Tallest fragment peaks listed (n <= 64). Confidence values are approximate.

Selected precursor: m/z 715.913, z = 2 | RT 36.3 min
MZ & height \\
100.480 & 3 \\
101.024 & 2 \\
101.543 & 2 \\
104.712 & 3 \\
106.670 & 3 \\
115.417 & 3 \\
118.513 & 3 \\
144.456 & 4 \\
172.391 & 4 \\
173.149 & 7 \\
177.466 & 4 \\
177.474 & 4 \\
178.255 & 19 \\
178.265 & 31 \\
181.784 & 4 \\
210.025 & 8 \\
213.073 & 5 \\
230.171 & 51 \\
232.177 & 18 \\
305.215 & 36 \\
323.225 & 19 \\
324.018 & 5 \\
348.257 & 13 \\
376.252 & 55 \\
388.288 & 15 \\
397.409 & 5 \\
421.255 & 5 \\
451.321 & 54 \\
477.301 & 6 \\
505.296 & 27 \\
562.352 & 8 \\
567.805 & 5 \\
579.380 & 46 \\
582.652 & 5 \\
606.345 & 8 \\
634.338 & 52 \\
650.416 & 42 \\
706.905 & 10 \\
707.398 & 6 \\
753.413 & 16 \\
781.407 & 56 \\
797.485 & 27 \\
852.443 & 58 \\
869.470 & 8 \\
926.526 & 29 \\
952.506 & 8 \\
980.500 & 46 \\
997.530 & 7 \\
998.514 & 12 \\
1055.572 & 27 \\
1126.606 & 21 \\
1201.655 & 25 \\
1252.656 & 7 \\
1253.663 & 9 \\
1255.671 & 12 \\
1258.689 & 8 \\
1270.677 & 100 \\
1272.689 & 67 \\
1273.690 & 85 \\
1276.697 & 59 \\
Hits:
  (tmtpro)-AEEFAQK(tmtpro) (99%)
Mods: a TMTpro tag on the N-terminus and a TMTpro tag on K7 | Elemental formula: C52[13C]14H105N11[15N]4O19 | Calculated monoisotopic mass: 1429.8062 Da | Explained intensity: 49% | Bond coverage: 6 of 6 | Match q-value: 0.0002 | Observed mass: 1429.811 Da | Stretches of unproven order: none
Assigned peaks: 852.443 [b5], 781.407 [b4], 376.252 [b1], 451.321 [y1], 634.338 [b3], 579.380 [y2], 980.500 [b6], 650.416 [y3], 305.215 [whole tag], 926.526 [y5], 505.296 [b2], 797.485 [y4], 1055.572 [y6], 753.413 [a4], 348.257 [a1], 706.905 [parent-H2O^2], 562.352 [y2-NH3], 606.345 [a3], 952.506 [a6], 477.301 [a2], 707.398 [parent-NH3^2]

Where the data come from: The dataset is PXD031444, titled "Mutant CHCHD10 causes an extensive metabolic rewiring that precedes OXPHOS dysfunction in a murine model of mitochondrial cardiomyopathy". Sample source (organism): Mus musculus. Sample details: material: heart. Proteolysis: trypsin. Fragment spectra were generated by HCD and measured on Orbitrap Fusion Lumos.